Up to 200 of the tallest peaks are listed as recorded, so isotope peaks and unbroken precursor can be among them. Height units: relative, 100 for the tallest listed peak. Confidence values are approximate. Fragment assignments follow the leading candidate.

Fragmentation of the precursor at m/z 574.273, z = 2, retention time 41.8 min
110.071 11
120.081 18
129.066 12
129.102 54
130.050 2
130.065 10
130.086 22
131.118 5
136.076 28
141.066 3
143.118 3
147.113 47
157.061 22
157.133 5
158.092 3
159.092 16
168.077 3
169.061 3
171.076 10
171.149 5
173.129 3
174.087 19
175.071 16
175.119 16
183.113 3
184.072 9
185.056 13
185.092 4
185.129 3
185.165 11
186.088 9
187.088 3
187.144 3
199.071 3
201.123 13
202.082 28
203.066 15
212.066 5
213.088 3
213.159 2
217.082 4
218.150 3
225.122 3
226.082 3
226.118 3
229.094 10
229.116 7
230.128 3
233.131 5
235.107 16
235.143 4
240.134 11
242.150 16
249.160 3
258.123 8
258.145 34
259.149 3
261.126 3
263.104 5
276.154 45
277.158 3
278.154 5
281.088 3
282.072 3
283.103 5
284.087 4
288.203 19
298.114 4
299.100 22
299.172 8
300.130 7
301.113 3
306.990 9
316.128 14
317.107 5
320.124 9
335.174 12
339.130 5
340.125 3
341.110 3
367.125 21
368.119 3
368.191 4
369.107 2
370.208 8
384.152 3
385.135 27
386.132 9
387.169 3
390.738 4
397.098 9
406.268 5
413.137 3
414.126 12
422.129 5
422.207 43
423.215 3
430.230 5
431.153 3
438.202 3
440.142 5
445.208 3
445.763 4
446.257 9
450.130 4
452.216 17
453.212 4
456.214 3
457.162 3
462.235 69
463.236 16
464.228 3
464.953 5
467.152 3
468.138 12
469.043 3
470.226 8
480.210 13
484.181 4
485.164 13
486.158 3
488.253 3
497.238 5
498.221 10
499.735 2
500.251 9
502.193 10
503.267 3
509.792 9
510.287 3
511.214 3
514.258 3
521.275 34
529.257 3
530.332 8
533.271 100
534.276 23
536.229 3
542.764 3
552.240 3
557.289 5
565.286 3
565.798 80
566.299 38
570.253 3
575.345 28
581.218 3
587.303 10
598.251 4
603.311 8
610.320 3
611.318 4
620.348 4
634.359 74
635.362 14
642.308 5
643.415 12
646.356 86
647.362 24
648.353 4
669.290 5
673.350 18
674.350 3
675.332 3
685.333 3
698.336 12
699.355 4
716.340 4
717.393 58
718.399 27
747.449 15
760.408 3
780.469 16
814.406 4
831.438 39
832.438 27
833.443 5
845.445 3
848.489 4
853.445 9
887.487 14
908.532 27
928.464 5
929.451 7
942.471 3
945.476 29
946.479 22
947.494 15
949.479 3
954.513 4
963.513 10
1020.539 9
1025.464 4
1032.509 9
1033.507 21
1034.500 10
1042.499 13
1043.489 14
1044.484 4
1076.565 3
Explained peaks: y1 +K at 147.113, y2 +E at 276.154, y3 +W at 462.235, y4 +A at 533.271, y5 +L at 646.356, y6 +A at 717.393, y7 +N at 831.438, y8 +N at 945.476, y9 +S at 1032.509, b2 +N(deam)S at 203.066, b3 +N at 317.107, b4 +N at 431.153, b5 +A at 502.193, y1-H2O at 129.102, y1-NH3 at 130.086, y2-H2O at 258.145, y3-NH3 at 445.208, y7-NH3 at 814.406, b2-H2O at 185.056, b3-H2O at 299.100, b4-H2O at 413.137, b4-NH3 at 414.126, b5-H2O at 484.181, b5-NH3 at 485.164, b6-NH3 at 598.251, b7-NH3 at 669.290, a2 at 175.071, int SNN-H2O at 298.114, int NAL at 299.172, int NNA at 300.130, int SNN at 316.128, int NALA at 370.208, int AWE at 387.169, int LAWE at 500.251, Imm-W at 159.092, y2-H2O iso1 at 259.149, y2 iso1 at 277.158, y3 iso1 at 463.236, y4 iso1 at 534.276, y5 iso1 at 647.362, y6 iso1 at 718.399, y7 iso1 at 832.438, y7 iso2 at 833.443, y8 iso1 at 946.479
Assignment: N(deam)SNNALAWEK, favoured; else NSN(deam)NALAWEK, outside chance
Too few site-determining ions to place the modification firmly.
Protein match: Epidermal growth factor-like protein 6 (EGFL6, Q8IUX8) | Position in protein: 484-493 | Species: Homo sapiens | Precursor neutral mass: 1146.531 Da

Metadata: The sample under study is from Homo sapiens. Enzyme: trypsin. Precursors were fragmented using HCD.